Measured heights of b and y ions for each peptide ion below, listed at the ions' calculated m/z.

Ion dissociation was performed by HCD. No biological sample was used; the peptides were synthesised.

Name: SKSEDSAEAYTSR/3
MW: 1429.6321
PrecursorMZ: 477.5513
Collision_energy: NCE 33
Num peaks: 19
175.119 15 y1
216.134 12 b2
262.151 23 y2
263.635 11 y4^2
303.166 3 b3
317.638 4 b6^2
353.156 2 b7^2
363.199 87 y3
417.677 2 b8^2
432.209 6 b4
526.262 100 y4
547.236 14 b5
597.299 95 y5
634.268 18 b6
705.305 26 b7
726.342 39 y6
797.379 3 y7
834.348 17 b8
905.385 7 b9

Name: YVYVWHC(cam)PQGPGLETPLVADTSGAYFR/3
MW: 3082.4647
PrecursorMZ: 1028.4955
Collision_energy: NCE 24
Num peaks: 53
175.119 4 y1
263.139 18 b2
322.187 4 y2
426.202 17 b3
485.251 6 y3
525.271 9 b4
543.764 1 y10^2
556.288 3 y4
613.309 12 y5
617.279 1 b9^2
645.790 3 b10^2
648.833 70 y12^2
694.316 1 b11^2
699.357 18 y13^2
700.341 14 y6
711.350 3 b5
722.827 16 b12^2
779.369 14 b13^2
801.389 19 y7
820.420 2 y15^2
843.890 20 b14^2
848.409 9 b6
894.414 26 b15^2
897.457 16 y17^2
916.416 33 y8
925.968 14 y18^2
942.941 5 b16^2
987.453 77 y9
989.997 1 y19^2
999.483 11 b17^2
1008.440 14 b7
1038.523 7 y20^2
1049.017 11 b18^2
1084.535 5 b19^2
1086.521 38 y10
1105.492 2 b8
1118.539 3 y21^2
1142.049 1 b20^2
1187.068 5 y22^2
1199.605 9 y11
1233.551 28 b9
1280.108 6 y23^2
1290.572 22 b10
1296.658 100 y12
1329.642 5 y24^2
1397.706 22 y13
1411.174 9 y25^2
1444.647 3 b12
1526.749 13 y14
1557.731 5 b13
1686.773 8 b14
1696.854 1 y16
1787.821 15 b15

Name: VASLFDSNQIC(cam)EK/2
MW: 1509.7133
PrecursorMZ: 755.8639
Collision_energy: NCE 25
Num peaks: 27
147.113 7 y1
171.113 24 b2
258.145 35 b3
276.155 9 y2
371.229 14 b4
436.186 44 y3
518.297 11 b5
549.270 18 y4
570.753 20 y9^2
627.295 10 y10^2
633.324 8 b6
670.811 19 y11^2
677.329 8 y5
706.330 7 y12^2
720.356 2 b7
791.372 15 y6
834.399 1 b8
878.404 36 y7
962.458 6 b9
993.431 79 y8
1075.542 7 b10
1140.499 100 y9
1235.573 2 b11
1253.583 13 y10
1340.615 25 y11
1364.615 2 b12
1411.652 3 y12